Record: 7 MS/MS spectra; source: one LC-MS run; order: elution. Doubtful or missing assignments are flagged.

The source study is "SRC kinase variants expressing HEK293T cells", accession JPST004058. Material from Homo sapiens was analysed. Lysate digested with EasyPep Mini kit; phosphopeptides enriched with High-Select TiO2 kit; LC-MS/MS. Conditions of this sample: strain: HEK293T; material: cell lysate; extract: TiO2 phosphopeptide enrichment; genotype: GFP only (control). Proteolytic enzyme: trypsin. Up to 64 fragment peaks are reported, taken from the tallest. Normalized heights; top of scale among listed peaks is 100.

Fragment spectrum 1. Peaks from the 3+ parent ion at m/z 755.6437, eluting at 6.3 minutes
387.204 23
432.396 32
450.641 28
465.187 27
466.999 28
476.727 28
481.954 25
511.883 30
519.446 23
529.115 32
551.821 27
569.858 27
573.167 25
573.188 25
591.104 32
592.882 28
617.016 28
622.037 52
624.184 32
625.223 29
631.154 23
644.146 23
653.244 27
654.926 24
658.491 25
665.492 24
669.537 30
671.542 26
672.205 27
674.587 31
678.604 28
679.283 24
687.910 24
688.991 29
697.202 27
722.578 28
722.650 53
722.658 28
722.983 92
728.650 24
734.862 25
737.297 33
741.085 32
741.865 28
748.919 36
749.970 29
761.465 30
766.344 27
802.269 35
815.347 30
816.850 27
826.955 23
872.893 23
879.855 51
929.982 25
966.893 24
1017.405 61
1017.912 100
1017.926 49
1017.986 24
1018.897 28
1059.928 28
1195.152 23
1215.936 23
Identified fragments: 465.187 (y8++); 815.347 (y14++); 879.855 (y15++ +E); 1017.405 (y18++ +SST); 766.344 (y14-H3PO4++); 722.650 (parent-H3PO4+++); 722.983 (parent-H3PO4+++ M+1); 1017.912 (y18++ M+1)
Rank 1: TESSTEGKEQEEKS[Phospho]GEDGEK as its M+1 isotope
Certainty: 55%

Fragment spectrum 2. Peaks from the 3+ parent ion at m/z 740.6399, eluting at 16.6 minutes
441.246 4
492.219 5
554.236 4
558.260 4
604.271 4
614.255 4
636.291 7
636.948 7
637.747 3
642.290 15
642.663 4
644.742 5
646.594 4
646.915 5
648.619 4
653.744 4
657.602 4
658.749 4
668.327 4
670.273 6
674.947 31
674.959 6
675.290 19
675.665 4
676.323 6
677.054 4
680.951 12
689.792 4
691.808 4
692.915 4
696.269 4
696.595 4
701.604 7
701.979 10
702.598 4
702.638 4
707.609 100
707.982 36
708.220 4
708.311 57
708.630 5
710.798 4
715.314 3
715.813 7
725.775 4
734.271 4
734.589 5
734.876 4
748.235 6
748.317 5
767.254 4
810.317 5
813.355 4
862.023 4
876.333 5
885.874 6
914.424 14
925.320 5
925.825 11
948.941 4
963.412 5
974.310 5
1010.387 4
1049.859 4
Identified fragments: 914.424 (y9+); 492.219 (b4+); 653.744 (b11++); 725.775 (b13++ +GS); 554.236 (b10-H3PO4++); 644.742 (b11-H2O++); 707.982 (parent-H3PO4+++); 708.311 (parent-H3PO4+++ M+1)
Rank 1: KS[Phospho]PVGKS[Phospho]PPS[Phospho]TGSTYGSSQK
Certainty: 30%

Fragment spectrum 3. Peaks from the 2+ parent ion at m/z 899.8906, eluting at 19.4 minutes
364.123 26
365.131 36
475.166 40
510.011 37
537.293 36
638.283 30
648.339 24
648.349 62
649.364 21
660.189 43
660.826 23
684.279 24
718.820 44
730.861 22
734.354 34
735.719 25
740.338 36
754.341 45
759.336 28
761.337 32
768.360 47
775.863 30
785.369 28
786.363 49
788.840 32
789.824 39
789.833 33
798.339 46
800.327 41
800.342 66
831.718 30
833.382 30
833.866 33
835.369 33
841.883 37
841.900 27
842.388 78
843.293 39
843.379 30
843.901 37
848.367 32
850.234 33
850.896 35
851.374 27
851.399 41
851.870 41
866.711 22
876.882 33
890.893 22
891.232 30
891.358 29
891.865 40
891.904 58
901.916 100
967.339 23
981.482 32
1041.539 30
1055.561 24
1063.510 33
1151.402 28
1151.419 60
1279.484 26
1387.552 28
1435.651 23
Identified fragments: 364.123 (y3+ +C[Carbamidomethyl]AN); 800.342 (y7+); 967.339 (y8+ +S[Phospho]); 1151.419 (y10+ +PS); 1279.484 (y11+ +Q); 648.349 (b6+); 1435.651 (b13+); 798.339 (b14++ +C[Carbamidomethyl]); 833.866 (b15++ +A); 475.166 (y4-NH3+); 789.824 (b14-NH3++); 850.896 (parent-H3PO4++); 890.893 (parent-H2O++); 891.358 (parent-NH3++); 851.399 (parent-H3PO4++ M+1); 891.865 (parent-NH3++ M+1)
Rank 1: AHPLTQPSS[Phospho]PPNQC[Carbamidomethyl]AN
Certainty: 55%
Other contenders: AHPLTQPS[Phospho]SPPNQC[Carbamidomethyl]AN - 5%

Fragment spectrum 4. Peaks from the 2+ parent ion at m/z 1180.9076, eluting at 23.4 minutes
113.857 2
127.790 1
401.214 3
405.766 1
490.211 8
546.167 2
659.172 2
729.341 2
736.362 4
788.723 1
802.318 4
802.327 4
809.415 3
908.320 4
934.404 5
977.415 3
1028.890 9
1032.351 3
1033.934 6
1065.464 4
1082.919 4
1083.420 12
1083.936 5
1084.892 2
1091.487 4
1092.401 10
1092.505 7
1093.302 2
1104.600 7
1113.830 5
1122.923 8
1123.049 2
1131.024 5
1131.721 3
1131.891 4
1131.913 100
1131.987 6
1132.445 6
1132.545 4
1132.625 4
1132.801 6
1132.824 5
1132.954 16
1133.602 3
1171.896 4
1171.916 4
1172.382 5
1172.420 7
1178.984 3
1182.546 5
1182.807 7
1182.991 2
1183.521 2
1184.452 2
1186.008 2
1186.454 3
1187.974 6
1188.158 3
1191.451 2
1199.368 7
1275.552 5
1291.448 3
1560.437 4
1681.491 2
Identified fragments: 401.214 (y3+ +EPR); 802.318 (y6+ +SFS[Phospho]); 1032.351 (y8+ +DD); 1199.368 (y9+ +S[Phospho]); 490.211 (b5+); 934.404 (y8-H3PO4+); 1172.420 (y10-H3PO4+); 1131.913 (parent-H3PO4++); 1171.896 (parent-H2O++); 1172.382 (parent-NH3++)
Rank 1: LSSSDRYS[Phospho]DAS[Phospho]DDSFS[Phospho]EPR
Certainty: 20%
Other contenders: LSSSDRYS[Phospho]DAS[Phospho]DDS[Phospho]FSEPR - 10%; LSSSDRY[Phospho]SDAS[Phospho]DDSFS[Phospho]EPR - 5%

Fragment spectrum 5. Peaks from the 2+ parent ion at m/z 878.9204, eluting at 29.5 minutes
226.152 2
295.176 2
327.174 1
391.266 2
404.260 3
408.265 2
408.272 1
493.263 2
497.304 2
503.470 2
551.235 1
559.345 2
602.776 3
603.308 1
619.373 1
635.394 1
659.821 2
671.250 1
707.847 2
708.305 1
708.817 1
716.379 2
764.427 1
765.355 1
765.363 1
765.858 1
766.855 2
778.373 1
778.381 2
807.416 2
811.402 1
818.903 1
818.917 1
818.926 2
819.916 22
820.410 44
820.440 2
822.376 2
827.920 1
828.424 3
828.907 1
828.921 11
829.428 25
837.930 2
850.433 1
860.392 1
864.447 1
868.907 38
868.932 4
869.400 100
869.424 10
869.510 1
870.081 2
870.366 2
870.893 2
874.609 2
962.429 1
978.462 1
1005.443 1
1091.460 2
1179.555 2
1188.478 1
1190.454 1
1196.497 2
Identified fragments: no assignments
Rank 1: unidentified

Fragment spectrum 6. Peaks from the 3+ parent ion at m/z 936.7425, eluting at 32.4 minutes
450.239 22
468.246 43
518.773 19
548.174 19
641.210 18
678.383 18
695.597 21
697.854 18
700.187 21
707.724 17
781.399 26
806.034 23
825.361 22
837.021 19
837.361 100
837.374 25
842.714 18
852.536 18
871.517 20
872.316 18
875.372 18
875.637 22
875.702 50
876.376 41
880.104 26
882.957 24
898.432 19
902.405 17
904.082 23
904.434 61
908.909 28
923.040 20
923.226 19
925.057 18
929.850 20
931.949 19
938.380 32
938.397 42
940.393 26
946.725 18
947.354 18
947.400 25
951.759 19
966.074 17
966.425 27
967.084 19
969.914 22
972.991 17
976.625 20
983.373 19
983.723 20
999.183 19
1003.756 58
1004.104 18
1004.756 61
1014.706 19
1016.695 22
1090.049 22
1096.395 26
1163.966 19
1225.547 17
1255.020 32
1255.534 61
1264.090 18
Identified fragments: 947.400 (y7+); 875.372 (y23+++); 468.246 (b5+); 678.383 (b7+ +PL); 450.239 (b5-H2O+); 904.082 (parent-H3PO4+++); 875.702 (y23+++ M+1)
Rank 1: ALDPAPLARPS[Phospho]PAGSAQT[Phospho]S[Phospho]PELEHR
Certainty: 25%
Other contenders: ALDPAPLARPS[Phospho]PAGS[Phospho]AQTS[Phospho]PELEHR - 20%; PREEDATAGQSSPMPQMGSERMEMR - 15%

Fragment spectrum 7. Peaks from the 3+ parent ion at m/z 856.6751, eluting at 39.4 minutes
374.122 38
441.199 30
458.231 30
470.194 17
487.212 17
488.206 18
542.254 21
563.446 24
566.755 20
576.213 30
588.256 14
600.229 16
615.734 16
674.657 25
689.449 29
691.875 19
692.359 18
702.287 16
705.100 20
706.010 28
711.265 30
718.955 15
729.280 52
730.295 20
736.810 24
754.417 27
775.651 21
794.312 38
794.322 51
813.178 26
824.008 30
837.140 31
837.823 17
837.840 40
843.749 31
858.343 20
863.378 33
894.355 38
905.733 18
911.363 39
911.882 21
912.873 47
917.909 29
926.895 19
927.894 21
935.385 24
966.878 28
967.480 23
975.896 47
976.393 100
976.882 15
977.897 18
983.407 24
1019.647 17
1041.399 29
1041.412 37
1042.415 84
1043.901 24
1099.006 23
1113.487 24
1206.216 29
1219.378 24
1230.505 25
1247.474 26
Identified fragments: 615.734 (y10++); 736.810 (y12++ +LE); 794.312 (y13++ +D); 837.840 (y14++ +S); 911.363 (y15++ +F); 975.896 (y16++ +E); 1041.412 (y17++ +M); 374.122 (b3+ +EDE); 487.212 (b4+ +L); 894.355 (b7+ +MEF); 566.755 (y10-H3PO4++); 926.895 (y16-H3PO4++); 966.878 (y16-H2O++); 1113.487 (y19-H3PO4++); 600.229 (b5-H2O+); 729.280 (b6-H2O+); 824.008 (parent-H3PO4+++); 976.393 (y16++ M+1)
Rank 1: EDELMEFSDLES[Phospho]DSEEKPC[Carbamidomethyl]AK
Certainty: 55%
Other contenders: EDELMEFSDLESDS[Phospho]EEKPC[Carbamidomethyl]AK - 35%